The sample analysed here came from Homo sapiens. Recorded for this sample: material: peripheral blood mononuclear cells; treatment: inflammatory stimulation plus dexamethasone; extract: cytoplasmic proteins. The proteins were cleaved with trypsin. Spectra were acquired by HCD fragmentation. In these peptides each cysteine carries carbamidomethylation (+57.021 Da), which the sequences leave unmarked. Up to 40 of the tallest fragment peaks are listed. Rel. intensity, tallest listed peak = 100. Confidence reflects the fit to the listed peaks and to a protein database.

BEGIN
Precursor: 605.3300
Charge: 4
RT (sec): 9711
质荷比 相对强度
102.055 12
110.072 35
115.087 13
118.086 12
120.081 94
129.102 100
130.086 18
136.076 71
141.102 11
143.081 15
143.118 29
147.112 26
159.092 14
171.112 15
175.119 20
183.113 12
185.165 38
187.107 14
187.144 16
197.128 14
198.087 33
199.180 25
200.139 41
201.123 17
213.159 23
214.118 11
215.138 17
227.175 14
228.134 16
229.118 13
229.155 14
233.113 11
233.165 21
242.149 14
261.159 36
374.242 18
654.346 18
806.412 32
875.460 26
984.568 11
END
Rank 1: GSAAAVIVYDITKQDSFYTLKK - tentative
Neutral mass: 2417.291 Da
Identified fragments: y1 (147.112); y14^2+ (875.460); y1-18 (129.102); y1-17 (130.086); b3-18 (198.087); int. AAA (214.118); int. AAV (242.149); immonium F (120.081); immonium Y (136.076)